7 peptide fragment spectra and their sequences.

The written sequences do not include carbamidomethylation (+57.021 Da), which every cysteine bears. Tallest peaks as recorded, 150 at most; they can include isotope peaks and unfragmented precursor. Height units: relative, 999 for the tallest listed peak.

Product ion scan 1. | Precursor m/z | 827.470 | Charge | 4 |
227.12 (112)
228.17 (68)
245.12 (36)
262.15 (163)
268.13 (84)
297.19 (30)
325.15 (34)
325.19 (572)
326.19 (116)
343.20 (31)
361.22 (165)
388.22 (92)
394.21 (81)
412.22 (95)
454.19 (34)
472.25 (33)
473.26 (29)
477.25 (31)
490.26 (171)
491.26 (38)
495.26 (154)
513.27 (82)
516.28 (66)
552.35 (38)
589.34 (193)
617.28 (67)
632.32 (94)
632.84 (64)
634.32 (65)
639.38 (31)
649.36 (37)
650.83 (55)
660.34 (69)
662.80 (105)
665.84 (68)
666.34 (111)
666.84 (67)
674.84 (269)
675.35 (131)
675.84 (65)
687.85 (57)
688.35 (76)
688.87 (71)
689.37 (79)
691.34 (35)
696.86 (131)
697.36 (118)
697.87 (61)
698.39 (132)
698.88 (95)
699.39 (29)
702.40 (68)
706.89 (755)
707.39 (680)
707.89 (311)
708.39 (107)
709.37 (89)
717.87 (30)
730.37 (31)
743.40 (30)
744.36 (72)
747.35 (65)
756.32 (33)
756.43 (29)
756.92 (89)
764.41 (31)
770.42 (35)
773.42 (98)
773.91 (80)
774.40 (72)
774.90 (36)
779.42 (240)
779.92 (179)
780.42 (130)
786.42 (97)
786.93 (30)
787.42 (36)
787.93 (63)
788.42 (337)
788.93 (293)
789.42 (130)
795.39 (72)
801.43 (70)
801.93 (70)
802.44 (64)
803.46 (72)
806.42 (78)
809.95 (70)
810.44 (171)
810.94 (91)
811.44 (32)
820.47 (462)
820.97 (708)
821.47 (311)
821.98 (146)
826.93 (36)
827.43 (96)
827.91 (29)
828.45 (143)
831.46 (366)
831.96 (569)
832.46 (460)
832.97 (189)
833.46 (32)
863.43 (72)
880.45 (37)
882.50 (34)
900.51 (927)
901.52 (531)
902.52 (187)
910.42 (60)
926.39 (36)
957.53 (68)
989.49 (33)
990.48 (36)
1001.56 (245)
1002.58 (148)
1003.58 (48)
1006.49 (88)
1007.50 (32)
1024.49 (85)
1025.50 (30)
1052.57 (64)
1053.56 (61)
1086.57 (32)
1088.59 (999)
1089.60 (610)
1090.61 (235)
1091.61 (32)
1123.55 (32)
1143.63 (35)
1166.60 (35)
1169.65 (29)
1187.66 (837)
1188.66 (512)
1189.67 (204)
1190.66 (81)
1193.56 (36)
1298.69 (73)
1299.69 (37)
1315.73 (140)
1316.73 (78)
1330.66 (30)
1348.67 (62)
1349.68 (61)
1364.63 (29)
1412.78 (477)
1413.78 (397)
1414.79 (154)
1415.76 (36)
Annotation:
  262.15 y2 +SR
  361.22 y3 +V
  490.26 y4 +E
  589.34 y5 +V
  803.46 y7 +TL
  900.51 y8 +P
  1001.56 y9 +T
  1088.59 y10 +S
  1187.66 y11 +V
  1315.73 y12 +Q
  1412.78 y13 +P
  706.89 y13(2+)
  820.47 y15(2+) +KV
  770.42 b12(2+)
  245.12 y2-NH3
  472.25 y4-H2O
  343.20 y6-NH3(2+)
  882.50 y8-H2O
  1169.65 y11-H2O
  1298.69 y12-NH3
  649.36 y12-H2O(2+)
  228.17 int KV
  325.19 int VPQ
  412.22 int PQVS
  513.27 int PQVST
  326.19 int VPQ 13C
  491.26 y4 13C
  707.39 y13(2+) 13C
  707.89 y13(2+) 13C2
  708.39 y13(2+) 13C3
  820.97 y15(2+) 13C
  821.47 y15(2+) 13C2
  821.98 y15(2+) 13C3
  901.52 y8 13C
  902.52 y8 13C2
  1089.60 y10 13C
  1090.61 y10 13C2
  1091.61 y10 13C3
  1188.66 y11 13C
  1189.67 y11 13C2
  1299.69 y12-NH3 13C
  1316.73 y12 13C
  1413.78 y13 13C
  1414.79 y13 13C2
Putative IDs:
1. (ac)-YKFQNALLVRYTKKVPQVSTPTLVEVSR - confident, 98%
Mods: acetylation on the N-terminus
Protein match: Albumin (ALB, P02768)
Organism: Homo sapiens
Residues whose order the peaks leave open: Y1-T12, K14-V15, T22-L23, S27-R28

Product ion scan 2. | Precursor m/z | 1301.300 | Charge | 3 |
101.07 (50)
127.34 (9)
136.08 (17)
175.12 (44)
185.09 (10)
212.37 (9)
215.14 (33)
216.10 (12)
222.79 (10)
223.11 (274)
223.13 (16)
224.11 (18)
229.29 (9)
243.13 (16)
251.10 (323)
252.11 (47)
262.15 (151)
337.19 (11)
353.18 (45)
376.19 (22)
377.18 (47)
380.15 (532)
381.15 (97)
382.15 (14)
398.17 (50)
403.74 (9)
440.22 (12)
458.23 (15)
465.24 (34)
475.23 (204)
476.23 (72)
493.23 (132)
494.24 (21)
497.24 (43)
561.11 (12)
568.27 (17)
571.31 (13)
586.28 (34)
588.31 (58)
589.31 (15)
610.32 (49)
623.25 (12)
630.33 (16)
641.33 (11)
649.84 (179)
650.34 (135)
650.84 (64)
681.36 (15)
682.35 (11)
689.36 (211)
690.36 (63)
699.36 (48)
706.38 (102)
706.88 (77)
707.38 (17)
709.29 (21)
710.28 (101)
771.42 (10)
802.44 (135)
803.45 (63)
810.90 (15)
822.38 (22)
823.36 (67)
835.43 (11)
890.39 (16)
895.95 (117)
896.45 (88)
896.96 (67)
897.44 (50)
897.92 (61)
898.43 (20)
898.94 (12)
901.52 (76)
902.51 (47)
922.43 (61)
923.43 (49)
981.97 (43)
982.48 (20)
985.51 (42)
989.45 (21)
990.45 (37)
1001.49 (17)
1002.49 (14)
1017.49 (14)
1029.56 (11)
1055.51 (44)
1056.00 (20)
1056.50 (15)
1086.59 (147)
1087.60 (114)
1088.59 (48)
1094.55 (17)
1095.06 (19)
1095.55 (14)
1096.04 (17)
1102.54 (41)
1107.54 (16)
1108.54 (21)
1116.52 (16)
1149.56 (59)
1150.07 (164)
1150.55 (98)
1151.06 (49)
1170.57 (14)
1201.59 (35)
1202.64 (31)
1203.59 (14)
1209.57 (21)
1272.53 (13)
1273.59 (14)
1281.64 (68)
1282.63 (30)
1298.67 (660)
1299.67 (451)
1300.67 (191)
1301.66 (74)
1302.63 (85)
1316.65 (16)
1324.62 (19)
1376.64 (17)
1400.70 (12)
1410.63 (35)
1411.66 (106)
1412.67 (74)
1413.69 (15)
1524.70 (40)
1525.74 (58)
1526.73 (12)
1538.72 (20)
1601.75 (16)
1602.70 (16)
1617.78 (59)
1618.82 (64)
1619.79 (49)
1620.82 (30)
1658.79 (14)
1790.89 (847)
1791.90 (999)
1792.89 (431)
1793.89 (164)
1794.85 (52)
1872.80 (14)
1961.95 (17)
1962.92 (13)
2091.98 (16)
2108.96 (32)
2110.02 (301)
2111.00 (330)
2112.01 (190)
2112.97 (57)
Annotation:
  175.12 y1 +R
  475.23 y4 +GNE
  588.31 y5 +I
  689.36 y6 +T
  802.44 y7 +I
  901.52 y8 +V
  1086.59 y10 +GQ
  1298.67 y12 +PD
  649.84 y12(2+)
  706.38 y13(2+) +L
  1790.89 y16 +SYE
  895.95 y16(2+)
  1281.64 y12-NH3
  641.33 y12-NH3(2+)
  380.15 int SYE
  398.17 int PDGQ
  493.23 int SYEL
  497.24 int PDGQV
  610.32 int PDGQVI
  101.07 imm Q
  136.08 imm Y
  381.15 int SYE 13C
  382.15 int SYE 13C2
  476.23 y4 13C
  494.24 int SYEL 13C
  589.31 y5 13C
  650.34 y12(2+) 13C
  650.84 y12(2+) 13C2
  690.36 y6 13C
  706.88 y13(2+) 13C
  707.38 y13(2+) 13C2
  803.45 y7 13C
  896.45 y16(2+) 13C
  896.96 y16(2+) 13C2
  1087.60 y10 13C
  1088.59 y10 13C2
  1299.67 y12 13C
  1300.67 y12 13C2
  1791.90 y16 13C
  1792.89 y16 13C2
  1793.89 y16 13C3
Putative IDs:
1. VALDFEQEM(ox)ATAASSSSLEKSYELPDGQVITIGNER - fairly confident, 90%
Mods: oxidation on M9
Residues whose order the peaks leave open: V1-K20, S21-E23, P25-D26, G27-Q28, G33-E35

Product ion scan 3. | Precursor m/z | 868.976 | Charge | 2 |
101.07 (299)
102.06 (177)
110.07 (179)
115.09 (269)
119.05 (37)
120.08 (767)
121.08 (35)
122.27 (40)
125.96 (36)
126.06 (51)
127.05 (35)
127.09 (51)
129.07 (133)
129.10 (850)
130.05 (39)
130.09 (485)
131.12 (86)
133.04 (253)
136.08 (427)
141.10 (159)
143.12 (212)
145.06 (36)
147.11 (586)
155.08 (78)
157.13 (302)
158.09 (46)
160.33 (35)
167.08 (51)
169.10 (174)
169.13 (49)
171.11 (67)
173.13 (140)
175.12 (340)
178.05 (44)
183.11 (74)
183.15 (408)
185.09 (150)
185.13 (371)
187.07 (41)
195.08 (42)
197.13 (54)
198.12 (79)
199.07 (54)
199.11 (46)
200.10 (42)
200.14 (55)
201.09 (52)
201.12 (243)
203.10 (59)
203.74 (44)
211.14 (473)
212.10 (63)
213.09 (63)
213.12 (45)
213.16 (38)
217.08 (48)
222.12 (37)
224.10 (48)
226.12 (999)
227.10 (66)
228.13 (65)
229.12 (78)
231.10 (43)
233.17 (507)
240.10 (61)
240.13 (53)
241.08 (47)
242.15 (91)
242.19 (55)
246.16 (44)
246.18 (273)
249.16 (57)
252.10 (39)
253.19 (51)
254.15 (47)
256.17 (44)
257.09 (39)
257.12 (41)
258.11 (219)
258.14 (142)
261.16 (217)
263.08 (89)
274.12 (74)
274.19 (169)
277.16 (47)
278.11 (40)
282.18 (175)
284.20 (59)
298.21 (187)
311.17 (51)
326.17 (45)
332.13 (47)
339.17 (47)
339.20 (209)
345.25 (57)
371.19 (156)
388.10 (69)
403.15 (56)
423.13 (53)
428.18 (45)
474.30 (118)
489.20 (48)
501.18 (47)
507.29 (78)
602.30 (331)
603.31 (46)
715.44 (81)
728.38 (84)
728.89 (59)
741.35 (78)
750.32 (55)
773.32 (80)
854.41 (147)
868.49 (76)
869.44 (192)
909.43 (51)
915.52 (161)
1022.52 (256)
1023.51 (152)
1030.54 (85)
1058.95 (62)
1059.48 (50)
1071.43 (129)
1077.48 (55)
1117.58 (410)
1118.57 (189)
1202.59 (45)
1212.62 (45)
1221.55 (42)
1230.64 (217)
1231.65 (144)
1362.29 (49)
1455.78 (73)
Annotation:
  147.11 y1 +K
  246.18 y2 +V
  345.25 y3 +V
  474.30 y4 +E
  715.44 y6 +LQ
  915.52 y8 +AE
  1030.54 y9 +D
  1117.58 y10 +S
  1455.78 y13 +PQI
  728.38 y13(2+)
  211.14 b2 +LP
  282.18 b3 +A
  507.29 b5 +PQ
  1022.52 b10
  129.10 y1-H2O
  130.09 y1-NH3
  183.15 a2
  339.20 int PQI
  371.19 int ELQ
  403.15 int SDAE
  101.07 imm Q
  102.06 imm E
  728.89 y13(2+) 13C
Putative IDs:
1. LPAPQISDAELQEVVK - confident, 99%
Mods: none
Protein match: Cell division cycle 5-like protein (CDC5L, Q99459)
Organism: Homo sapiens
Residues whose order the peaks leave open: L1-P2, P4-Q5, A9-E10, L11-Q12

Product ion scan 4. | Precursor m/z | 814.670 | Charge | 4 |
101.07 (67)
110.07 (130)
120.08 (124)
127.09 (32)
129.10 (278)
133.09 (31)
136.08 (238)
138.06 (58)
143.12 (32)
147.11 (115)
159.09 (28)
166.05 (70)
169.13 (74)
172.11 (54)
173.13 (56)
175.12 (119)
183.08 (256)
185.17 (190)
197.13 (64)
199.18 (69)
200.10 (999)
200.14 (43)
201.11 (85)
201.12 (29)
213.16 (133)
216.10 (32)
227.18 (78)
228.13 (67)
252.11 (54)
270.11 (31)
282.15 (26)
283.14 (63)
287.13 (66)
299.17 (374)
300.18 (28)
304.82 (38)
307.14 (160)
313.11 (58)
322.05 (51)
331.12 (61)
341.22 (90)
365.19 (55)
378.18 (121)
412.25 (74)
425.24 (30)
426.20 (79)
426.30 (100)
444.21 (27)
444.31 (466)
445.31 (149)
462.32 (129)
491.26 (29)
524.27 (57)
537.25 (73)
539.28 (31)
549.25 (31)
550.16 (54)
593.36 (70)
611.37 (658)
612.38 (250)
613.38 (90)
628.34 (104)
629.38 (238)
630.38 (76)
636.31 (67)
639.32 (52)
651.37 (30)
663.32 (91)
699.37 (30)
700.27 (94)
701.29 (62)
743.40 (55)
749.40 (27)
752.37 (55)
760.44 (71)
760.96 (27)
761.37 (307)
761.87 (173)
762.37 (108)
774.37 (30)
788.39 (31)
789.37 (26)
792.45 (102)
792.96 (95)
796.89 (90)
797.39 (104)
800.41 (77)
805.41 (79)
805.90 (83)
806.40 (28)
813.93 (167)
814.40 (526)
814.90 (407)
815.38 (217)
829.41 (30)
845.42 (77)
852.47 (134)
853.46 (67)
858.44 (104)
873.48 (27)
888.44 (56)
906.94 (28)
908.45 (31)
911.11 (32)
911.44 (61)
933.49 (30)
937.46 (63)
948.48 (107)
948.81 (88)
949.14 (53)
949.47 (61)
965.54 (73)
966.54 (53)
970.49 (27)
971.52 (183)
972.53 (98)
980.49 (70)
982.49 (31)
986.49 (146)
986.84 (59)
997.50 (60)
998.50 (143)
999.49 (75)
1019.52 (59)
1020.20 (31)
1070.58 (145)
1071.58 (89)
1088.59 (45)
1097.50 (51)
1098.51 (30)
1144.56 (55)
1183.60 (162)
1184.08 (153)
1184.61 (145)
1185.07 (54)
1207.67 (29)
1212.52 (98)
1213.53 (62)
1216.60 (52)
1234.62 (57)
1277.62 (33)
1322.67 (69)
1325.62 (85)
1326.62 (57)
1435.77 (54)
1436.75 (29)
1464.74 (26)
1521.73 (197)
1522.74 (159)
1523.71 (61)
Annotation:
  147.11 y1 +K
  307.14 y2 +C
  378.18 y3 +A
  491.26 y4 +I
  699.37 y6 +AH
  800.41 y7 +T
  937.46 y8 +H
  1097.50 y9 +C
  549.25 y9(2+)
  1212.52 y10 +D
  1325.62 y11 +L
  1521.73 y13 +PV
  761.37 y13(2+)
  796.89 y14(2+) +A
  906.94 y16(2+) +GY
  789.37 y22(3+)
  948.48 y26(3+)
  200.10 b2 +AQ
  299.17 b3 +V
  412.25 b4 +I
  965.54 b19(2+)
  129.10 y1-H2O
  752.37 y13-H2O(2+)
  183.08 b2-NH3
  282.15 b3-NH3
  1070.58 b21-H2O(2+)
  172.11 a2
  216.10 int SAG
  283.14 int PGQ
  341.22 int QVI
  365.19 int LNH
  425.24 int PVLD
  101.07 imm Q
  110.07 imm H
  136.08 imm Y
  201.11 b2 13C
  300.18 b3 13C
  761.87 y13(2+) 13C
  762.37 y13(2+) 13C2
  797.39 y14(2+) 13C
  948.81 y26(3+) 13C
  949.14 y26(3+) 13C2
  949.47 y26(3+) 13C3
  1213.53 y10 13C
  1326.62 y11 13C
  1522.74 y13 13C
Putative IDs:
1. AQVIILNHPGQISAGYAPVLDCHTAHIACK with an M+1 precursor - fairly confident, 85%
Mods: only the fixed ones
Protein match: Elongation factor 1-alpha 1 (EEF1A1, P68104)
Organism: Homo sapiens
Residues whose order the peaks leave open: A1-Q2, I5-H8, P9-A14, G15-Y16, P18-V19, A25-H26

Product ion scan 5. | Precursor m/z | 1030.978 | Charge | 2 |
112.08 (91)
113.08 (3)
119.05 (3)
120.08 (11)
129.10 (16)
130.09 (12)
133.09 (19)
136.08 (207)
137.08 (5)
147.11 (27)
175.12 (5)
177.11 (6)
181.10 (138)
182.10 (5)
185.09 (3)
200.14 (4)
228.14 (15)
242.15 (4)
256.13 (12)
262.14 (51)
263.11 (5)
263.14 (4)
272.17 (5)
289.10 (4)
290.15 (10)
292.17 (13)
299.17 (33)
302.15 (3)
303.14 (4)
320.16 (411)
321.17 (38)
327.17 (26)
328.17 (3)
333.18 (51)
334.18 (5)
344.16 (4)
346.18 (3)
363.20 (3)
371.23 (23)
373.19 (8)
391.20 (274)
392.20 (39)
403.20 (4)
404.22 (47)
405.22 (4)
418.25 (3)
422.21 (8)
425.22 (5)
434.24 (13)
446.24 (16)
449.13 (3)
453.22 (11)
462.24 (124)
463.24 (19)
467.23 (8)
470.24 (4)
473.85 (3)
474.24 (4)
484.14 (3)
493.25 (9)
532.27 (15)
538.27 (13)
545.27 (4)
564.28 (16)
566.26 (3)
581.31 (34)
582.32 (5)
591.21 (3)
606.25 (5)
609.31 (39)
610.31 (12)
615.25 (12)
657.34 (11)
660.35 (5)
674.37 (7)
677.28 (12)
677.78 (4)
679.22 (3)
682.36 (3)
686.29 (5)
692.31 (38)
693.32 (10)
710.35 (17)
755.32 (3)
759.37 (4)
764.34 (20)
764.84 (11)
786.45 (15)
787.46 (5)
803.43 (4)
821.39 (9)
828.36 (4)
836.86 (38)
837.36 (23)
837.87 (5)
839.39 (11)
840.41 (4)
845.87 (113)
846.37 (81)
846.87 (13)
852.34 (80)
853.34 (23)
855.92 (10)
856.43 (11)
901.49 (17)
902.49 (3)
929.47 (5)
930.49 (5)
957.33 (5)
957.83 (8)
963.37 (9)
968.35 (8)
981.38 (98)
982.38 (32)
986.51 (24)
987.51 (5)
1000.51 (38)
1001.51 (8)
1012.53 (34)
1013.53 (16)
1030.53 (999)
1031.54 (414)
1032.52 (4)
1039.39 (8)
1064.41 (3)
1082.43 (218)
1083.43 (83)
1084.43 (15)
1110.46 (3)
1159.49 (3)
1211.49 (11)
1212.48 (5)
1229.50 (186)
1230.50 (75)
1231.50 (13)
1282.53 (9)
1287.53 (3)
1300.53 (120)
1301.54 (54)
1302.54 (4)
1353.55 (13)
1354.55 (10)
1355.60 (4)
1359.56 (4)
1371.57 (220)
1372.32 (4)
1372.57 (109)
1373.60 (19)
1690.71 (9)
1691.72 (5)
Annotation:
  147.11 y1 +K
  262.14 y2 +D
  333.18 y3 +A
  404.22 y4 +A
  532.27 y5 +Q
  692.31 y6 +C
  852.34 y7 +C
  981.38 y8 +E
  1082.43 y9 +T
  1229.50 y10 +F
  615.25 y10(2+)
  1300.53 y11 +A
  1371.57 y12 +A
  686.29 y12(2+)
  129.10 y1-H2O
  130.09 y1-NH3
  963.37 y8-H2O
  1211.49 y10-H2O
  606.25 y10-H2O(2+)
  1282.53 y11-H2O
  1353.55 y12-H2O
  677.28 y12-H2O(2+)
  200.14 int KA
  289.10 int CQ
  290.15 int AAF
  292.17 int YK
  302.15 int AFT-H2O
  320.16 int AFT
  363.20 int YKA
  391.20 int AAFT
  418.25 int KAAF
  434.24 int YKAA
  449.13 int CCQ
  120.08 imm F
  136.08 imm Y
  137.08 imm Y 13C
  263.14 y2 13C
  321.17 int AFT 13C
  334.18 y3 13C
  392.20 int AAFT 13C
  405.22 y4 13C
  677.78 y12-H2O(2+) 13C
  693.32 y6 13C
  853.34 y7 13C
  982.38 y8 13C
  1083.43 y9 13C
  1084.43 y9 13C2
  1230.50 y10 13C
  1231.50 y10 13C2
  1301.54 y11 13C
  1302.54 y11 13C2
  1354.55 y12-H2O 13C
  1372.57 y12 13C
Putative IDs:
1. (carb)-AKRYKAAFTECCQAADK - fairly confident, 90%
Mods: carbamylation on the N-terminus
Protein match: Albumin (ALB, P02768)
Organism: Homo sapiens
Residues whose order the peaks leave open: A1-K5

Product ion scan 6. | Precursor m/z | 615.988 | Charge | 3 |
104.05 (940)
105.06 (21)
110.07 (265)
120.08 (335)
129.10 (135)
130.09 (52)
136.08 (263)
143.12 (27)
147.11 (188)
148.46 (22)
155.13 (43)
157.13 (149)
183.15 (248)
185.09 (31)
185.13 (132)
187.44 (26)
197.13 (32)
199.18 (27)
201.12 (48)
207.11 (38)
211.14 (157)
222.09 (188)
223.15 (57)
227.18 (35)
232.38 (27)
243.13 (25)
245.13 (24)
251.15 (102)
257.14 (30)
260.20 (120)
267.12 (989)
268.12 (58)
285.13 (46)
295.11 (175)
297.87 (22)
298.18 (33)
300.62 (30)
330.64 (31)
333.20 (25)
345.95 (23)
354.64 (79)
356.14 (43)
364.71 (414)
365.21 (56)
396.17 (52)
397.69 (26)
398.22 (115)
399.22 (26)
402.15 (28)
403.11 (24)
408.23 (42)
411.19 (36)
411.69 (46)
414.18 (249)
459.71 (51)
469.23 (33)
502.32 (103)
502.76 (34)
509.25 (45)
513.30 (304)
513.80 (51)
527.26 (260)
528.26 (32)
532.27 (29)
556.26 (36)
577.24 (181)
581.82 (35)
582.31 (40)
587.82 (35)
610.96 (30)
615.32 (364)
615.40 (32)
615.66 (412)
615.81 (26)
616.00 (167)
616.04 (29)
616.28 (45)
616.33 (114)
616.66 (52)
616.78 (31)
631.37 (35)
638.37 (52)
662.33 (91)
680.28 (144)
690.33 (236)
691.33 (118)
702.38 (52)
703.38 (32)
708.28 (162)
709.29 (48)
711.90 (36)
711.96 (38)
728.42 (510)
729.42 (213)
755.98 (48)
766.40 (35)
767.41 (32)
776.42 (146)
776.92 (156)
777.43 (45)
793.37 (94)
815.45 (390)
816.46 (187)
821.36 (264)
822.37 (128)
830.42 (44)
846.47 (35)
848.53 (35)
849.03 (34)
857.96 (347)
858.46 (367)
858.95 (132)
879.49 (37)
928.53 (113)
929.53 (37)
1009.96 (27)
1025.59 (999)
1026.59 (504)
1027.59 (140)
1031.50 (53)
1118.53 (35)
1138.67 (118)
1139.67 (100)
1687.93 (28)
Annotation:
  147.11 y1 +K
  260.20 y2 +L
  502.32 y4 +EL
  631.37 y5 +E
  728.42 y6 +P
  364.71 y6(2+)
  815.45 y7 +S
  408.23 y7(2+)
  928.53 y8 +L
  1025.59 y9 +P
  513.30 y9(2+)
  1138.67 y10 +L
  638.37 y11(2+) +H
  711.90 y12(2+) +F
  776.42 y13(2+) +E
  857.96 y14(2+) +Y
  295.11 b2 +MY
  708.28 b5 +EFH
  354.64 b5(2+)
  821.36 b6 +L
  411.19 b6(2+)
  459.71 b7(2+) +P
  1031.50 b8 +L
  1118.53 b9 +S
  129.10 y1-H2O
  130.09 y1-NH3
  267.12 a2
  680.28 a5
  793.37 a6
  183.15 int LP-CO
  185.09 int SP
  199.18 int LL-CO
  201.12 int LS
  211.14 int LP
  223.15 int HL-CO
  227.18 int LL
  243.13 int EL
  251.15 int HL
  257.14 int FH-CO
  285.13 int FH
  298.18 int PLS
  356.14 int PEE
  396.17 int EFH-H2O
  398.22 int FHL
  414.18 int EFH
  469.23 int PEEL
  527.26 int EFHL
  577.24 int YEFH
  582.31 int PEELL
  104.05 imm M
  110.07 imm H
  120.08 imm F
  136.08 imm Y
  105.06 imm M 13C
  268.12 a2 13C
  365.21 y6(2+) 13C
  399.22 int FHL 13C
  513.80 y9(2+) 13C
  709.29 b5 13C
  729.42 y6 13C
  776.92 y13(2+) 13C
  777.43 y13(2+) 13C2
  816.46 y7 13C
  822.37 b6 13C
  858.46 y14(2+) 13C
  858.95 y14(2+) 13C2
  929.53 y8 13C
  1026.59 y9 13C
  1027.59 y9 13C2
  1139.67 y10 13C
Putative IDs:
1. MYEFHLPLSPEELLK - confident, 99%
Mods: none
Protein match: Condensin complex subunit 1 (NCAPD2, Q15021)
Organism: Homo sapiens
Residues whose order the peaks leave open: E12-L13

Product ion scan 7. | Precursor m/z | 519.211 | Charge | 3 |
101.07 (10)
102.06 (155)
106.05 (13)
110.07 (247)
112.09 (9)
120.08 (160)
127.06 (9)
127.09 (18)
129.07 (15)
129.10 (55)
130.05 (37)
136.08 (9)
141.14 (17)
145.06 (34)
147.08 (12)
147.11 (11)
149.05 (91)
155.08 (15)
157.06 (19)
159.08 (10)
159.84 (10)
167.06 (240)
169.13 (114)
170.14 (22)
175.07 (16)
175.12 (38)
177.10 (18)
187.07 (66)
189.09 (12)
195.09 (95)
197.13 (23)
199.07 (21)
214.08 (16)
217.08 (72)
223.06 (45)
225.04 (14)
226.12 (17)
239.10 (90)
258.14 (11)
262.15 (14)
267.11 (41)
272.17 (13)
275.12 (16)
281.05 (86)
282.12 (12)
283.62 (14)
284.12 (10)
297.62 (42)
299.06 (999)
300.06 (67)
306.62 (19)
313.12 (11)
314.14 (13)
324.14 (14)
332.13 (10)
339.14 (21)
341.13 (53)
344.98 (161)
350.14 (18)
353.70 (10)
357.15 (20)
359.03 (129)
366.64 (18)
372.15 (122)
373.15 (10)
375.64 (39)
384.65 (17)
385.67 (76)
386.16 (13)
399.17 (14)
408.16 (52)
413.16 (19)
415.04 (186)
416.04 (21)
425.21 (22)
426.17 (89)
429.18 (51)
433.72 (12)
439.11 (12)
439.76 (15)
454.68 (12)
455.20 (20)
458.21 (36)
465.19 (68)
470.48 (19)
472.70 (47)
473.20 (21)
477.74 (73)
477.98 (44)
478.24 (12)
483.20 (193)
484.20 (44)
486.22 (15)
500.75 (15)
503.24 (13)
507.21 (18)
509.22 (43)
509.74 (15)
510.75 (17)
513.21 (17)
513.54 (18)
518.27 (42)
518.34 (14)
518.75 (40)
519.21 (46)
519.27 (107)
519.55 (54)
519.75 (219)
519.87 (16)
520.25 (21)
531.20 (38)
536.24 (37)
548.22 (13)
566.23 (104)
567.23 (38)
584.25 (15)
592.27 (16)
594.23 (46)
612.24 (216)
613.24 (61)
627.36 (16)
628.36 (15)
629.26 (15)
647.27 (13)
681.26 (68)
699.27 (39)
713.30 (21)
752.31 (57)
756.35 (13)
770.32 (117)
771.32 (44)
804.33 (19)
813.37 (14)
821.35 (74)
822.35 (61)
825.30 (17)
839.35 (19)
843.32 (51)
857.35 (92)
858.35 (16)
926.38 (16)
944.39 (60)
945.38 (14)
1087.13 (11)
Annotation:
  106.05 y1 +S
  372.15 y3 +HE
  509.22 y4 +H
  566.23 y5 +G
  283.62 y5(2+)
  713.30 y6 +F
  357.15 y6(2+)
  770.32 y7 +G
  385.67 y7(2+)
  857.35 y8 +S
  429.18 y8(2+)
  944.39 y9 +S
  472.70 y9(2+)
  195.09 b2 +HG
  282.12 b3 +S
  339.14 b4 +G
  426.17 b5 +S
  483.20 b6 +G
  612.24 b7 +Q(deam)
  306.62 b7(2+)
  699.27 b8 +S
  350.14 b8(2+)
  843.32 b10 +SG
  217.08 y2-H2O
  548.22 y5-H2O
  752.31 y7-H2O
  839.35 y8-H2O
  926.38 y9-H2O
  408.16 b5-H2O
  465.19 b6-H2O
  594.23 b7-H2O
  297.62 b7-H2O(2+)
  341.13 b8-H2O(2+)
  384.65 b9-H2O(2+)
  413.16 b10-H2O(2+)
  455.20 a6
  584.25 a7
  513.21 precursor-H2O(3+)
  513.54 precursor-NH3(3+)
  519.21 precursor(3+)
  145.06 int GS
  147.08 int SS-CO
  157.06 int SS-H2O
  159.08 int GQ(deam)-CO
  175.07 int SS
  187.07 int GQ(deam)
  267.11 int HE
  275.12 int HH
  102.06 imm E
  110.07 imm H
  120.08 imm F
  284.12 y5(2+) 13C
  373.15 y3 13C
  473.20 y9(2+) 13C
  484.20 b6 13C
  567.23 y5 13C
  613.24 b7 13C
  771.32 y7 13C
  858.35 y8 13C
  945.38 y9 13C
Putative IDs:
1. HGSGSGQ(deam)SSGFGHHES - confident, 99%
Mods: deamidation on Q7
Protein match: Hornerin (HRNR, Q86YZ3)
Organism: Homo sapiens
Residues whose order the peaks leave open: H1-G2, H14-E15

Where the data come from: The analysed material came from Homo sapiens. Note that fragmentation was by HCD.